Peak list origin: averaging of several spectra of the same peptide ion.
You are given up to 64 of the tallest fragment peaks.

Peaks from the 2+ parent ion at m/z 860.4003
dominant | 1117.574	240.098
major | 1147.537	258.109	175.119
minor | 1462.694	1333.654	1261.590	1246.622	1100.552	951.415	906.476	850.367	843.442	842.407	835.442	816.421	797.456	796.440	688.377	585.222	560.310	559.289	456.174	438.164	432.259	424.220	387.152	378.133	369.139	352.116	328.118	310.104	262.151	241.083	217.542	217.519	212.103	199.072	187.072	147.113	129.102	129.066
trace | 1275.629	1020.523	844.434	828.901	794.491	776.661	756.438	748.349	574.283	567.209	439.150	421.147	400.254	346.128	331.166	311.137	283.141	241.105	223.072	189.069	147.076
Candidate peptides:
1. EQESEPNAFQQGISR, probability 99%
Mods: none
Chemical formula: C71H110N22O28
Calculated monoisotopic mass: 1718.7860 Da
From protein: Magnesium-transporting ATPase, P-type 1 (mgtA, P0ABB8)
Position in protein: 273-287
Species: Escherichia coli
Order taken from the database: E1-Q2, G12-I13
Annotation: 175.119 (y1+), 212.103 (internal-PN), 240.098 (b2-H2O+), 241.083 (b2-NH3+), 241.105 (b2-H2O+ iso1), 258.109 (b2+), 262.151 (y2+), 283.141 (internal-PNA), 328.118 (internal-ESE-H2O), 346.128 (internal-ESE), 369.139 (b3-H2O+), 387.152 (b3+), 432.259 (y4+), 456.174 (b4-H2O+), 559.289 (y10++), 560.310 (y5+), 585.222 (b5-H2O+), 688.377 (y6+), 835.442 (y7+), 906.476 (y8+), 1020.523 (y9+), 1100.552 (y10-NH3+), 1117.574 (y10+), 1246.622 (y11+), 1333.654 (y12+), 1462.694 (y13+)

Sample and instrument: This sample is of Escherichia coli origin. Fragmentation | HCD.